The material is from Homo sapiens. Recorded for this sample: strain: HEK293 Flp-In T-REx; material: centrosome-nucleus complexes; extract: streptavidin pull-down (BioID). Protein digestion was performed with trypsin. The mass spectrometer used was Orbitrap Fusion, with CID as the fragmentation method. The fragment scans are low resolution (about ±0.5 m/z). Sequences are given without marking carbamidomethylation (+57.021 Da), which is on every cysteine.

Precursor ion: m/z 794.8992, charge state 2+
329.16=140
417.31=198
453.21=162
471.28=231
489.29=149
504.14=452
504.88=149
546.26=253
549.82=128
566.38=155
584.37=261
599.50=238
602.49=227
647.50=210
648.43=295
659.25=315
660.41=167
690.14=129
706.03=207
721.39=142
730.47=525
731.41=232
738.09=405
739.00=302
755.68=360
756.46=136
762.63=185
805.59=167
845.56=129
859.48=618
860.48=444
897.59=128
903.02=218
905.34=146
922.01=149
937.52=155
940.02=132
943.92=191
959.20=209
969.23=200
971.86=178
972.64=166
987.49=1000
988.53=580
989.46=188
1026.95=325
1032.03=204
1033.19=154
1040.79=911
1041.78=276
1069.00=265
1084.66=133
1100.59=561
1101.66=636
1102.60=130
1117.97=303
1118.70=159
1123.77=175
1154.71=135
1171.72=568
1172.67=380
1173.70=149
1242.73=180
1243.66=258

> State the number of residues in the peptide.
16 residues long.

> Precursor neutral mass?
It is 1587.784 Da, since (m/z − 1.00728) × 2 gives that value.

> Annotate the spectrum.
| m/z | ion |
|---|---|
| 417.31 | y4 |
| 546.26 | y5 |
| 659.25 | y6 |
| 859.48 | y8 |
| 987.49 | y9 |
| 1100.59 | y10 |
| 1171.72 | y11 |
| 1242.73 | y12 |
| 489.29 | b6 |
| 602.49 | b7 |
| 329.16 | b4-H2O |
| 471.28 | b6-H2O |
| 584.37 | b7-H2O |
| 730.47 | y7 or b8 |
| 1154.71 | b12-H2O or y11-NH3 |
| 660.41 | y6 iso1 |
| 988.53 | y9 iso1 |

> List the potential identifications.
STSAAALQEALENAGR
Conf.: 0.99

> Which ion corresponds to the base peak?
The peak at m/z 987.49 is assigned to y9, which represents the last 9 residues (QEALENAGR), charge 1+.

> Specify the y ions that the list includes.
y4, y5, y6, y8, y9, y10, y11 and y12.